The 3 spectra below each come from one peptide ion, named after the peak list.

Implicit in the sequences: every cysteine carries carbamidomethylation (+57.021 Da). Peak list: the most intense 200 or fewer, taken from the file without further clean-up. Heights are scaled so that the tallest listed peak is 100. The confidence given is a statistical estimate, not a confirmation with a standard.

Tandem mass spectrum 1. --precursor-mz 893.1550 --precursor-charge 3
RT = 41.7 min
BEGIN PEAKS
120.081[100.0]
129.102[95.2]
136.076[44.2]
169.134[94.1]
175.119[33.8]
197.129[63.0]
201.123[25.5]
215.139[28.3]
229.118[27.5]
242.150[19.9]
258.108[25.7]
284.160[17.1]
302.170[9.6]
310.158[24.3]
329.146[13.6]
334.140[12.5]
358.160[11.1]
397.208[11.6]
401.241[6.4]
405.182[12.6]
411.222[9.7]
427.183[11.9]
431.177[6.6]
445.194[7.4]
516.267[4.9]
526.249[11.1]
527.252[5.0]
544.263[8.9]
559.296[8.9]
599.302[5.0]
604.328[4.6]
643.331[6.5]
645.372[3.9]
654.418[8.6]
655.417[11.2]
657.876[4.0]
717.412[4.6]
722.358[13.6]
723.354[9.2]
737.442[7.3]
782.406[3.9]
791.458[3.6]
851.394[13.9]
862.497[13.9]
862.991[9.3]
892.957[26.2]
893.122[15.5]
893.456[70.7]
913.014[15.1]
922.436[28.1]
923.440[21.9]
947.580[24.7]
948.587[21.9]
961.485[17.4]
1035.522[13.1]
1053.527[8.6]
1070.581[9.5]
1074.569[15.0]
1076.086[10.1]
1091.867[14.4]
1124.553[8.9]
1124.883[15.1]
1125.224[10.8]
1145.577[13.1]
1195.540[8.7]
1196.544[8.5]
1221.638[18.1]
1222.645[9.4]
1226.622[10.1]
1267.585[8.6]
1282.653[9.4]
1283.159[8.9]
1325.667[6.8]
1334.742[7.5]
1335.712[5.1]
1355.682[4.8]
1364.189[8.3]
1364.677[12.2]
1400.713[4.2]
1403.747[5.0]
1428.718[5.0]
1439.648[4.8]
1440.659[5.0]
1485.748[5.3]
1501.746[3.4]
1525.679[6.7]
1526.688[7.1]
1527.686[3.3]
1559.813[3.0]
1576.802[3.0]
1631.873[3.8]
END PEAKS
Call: DAFALAKEKAPSIIFIDELDAIGTK isolated at M+1
Estimated confidence: very likely
Formula: C123H198N28O38; Source protein: 26S proteasome regulatory subunit 6A (PSMC3, P17980); Organism: Homo sapiens; Order not fixed by the main ion series: D1-F3, L5-A10, P11-I13, D17-E18, D20-K25
Peak identities: 604.328 (y6); 717.412 (y7 +L); 961.485 (y9 +DE); 1074.569 (y10 +I); 1221.638 (y11 +F); 1334.742 (y12 +I); 1631.873 (y15 +PSI); 334.140 (b3 +DAF); 405.182 (b4 +A); 129.102 (y1-18); 401.241 (y4-17); 201.123 (y4-17(2+)); 120.081 (imm. F); 1222.645 (y11+i)

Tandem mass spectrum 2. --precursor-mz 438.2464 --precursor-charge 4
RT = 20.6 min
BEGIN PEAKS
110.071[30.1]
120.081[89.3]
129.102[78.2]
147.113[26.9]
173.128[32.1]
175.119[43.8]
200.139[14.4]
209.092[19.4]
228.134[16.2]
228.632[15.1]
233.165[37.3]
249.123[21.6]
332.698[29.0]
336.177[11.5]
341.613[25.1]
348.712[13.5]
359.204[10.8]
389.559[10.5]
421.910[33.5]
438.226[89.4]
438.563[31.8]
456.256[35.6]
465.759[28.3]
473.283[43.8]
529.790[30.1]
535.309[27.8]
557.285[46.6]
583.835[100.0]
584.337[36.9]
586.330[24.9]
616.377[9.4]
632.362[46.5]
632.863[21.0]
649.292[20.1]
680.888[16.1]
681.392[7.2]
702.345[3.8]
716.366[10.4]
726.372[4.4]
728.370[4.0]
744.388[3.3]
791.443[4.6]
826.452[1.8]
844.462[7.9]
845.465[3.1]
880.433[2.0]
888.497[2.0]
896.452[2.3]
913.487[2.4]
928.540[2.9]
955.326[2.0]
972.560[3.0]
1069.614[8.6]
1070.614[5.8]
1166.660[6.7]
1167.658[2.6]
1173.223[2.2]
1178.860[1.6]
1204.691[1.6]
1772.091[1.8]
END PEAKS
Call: IFEPPPPKKQN[+0.9840]GAIGR
Estimated confidence: very likely
Close rivals: IFEPPPPKKQ[+0.9840]NGAIGR [long shot]
Formula: C80H128N22O22; Source protein: ATP-dependent RNA helicase DHX15 (DHX15, O43143); Organism: Homo sapiens; Order not fixed by the main ion series: I1-E3, Q10-N11, G12-G15
Peak identities, assuming the first: 175.119 (y1 +R); 473.283 (y5); 716.366 (y7 +QN[+0.9840]); 844.462 (y8 +K); 972.560 (y9 +K); 1069.614 (y10 +P); 535.309 (y10(2+)); 1166.660 (y11 +P); 583.835 (y11(2+)); 389.559 (y11(3+)); 632.362 (y12(2+) +P); 421.910 (y12(3+)); 680.888 (y13(2+) +P); 456.256 (y5-17); 228.632 (y5-17(2+)); 888.497 (b8-18); 233.165 (a2); 120.081 (imm. F); 584.337 (y11(2+)+i); 632.863 (y12(2+)+i); 681.392 (y13(2+)+i); 845.465 (y8+i); 1070.614 (y10+i); 1167.658 (y11+i)

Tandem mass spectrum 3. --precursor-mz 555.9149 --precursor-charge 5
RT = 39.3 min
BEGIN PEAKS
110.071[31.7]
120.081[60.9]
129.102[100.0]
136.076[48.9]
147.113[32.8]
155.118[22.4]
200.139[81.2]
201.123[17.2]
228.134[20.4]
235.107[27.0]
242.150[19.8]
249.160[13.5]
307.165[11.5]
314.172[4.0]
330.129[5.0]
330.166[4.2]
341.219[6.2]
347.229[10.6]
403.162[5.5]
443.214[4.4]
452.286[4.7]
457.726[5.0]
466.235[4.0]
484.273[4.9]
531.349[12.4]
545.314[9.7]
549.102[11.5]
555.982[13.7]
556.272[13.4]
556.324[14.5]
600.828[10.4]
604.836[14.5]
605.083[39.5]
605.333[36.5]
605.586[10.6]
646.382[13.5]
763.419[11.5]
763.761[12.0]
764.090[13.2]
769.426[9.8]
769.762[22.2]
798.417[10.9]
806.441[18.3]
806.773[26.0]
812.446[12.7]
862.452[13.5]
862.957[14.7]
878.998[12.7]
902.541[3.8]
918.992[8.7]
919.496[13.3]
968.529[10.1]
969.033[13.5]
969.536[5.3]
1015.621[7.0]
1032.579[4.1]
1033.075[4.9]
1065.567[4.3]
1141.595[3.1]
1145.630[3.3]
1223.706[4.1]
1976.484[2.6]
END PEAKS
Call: NLLQELKVIQENEHALQKDALSIK isolated at M+1
Estimated confidence: near certain
Formula: C122H208N34O39; Source protein: Structural maintenance of chromosomes protein 4 (SMC4, Q9NTJ3); Organism: Homo sapiens; Order not fixed by the main ion series: N1-L2, E5-L6, E11-E13, H14-A15, Q17-K18, A20-L21, S22-I23
Peak identities: 147.113 (y1 +K); 347.229 (y3 +SI); 531.349 (y5 +AL); 646.382 (y6 +D); 902.541 (y8 +QK); 1015.621 (y9 +L); 1223.706 (y11 +HA); 798.417 (y14(2+) +ENE); 862.452 (y15(2+) +Q); 918.992 (y16(2+) +I); 968.529 (y17(2+) +V); 1032.579 (y18(2+) +K); 769.426 (y20(3+) +EL); 228.134 (b2 +NL); 341.219 (b3 +L); 129.102 (y1-18); 200.139 (a2); 484.273 (internal LLQE); 110.071 (imm. H); 769.762 (y20(3+)+i); 862.957 (y15(2+)+i); 919.496 (y16(2+)+i); 969.033 (y17(2+)+i); 969.536 (y17(2+)+2i); 1033.075 (y18(2+)+i)

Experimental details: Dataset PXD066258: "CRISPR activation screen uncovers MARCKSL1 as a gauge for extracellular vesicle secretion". Taxon: Homo sapiens. TurboID streptavidin pull-down gel bands; reduction, alkylation, in-gel trypsin digestion. Cleaved with trypsin. The method of fragmentation was HCD.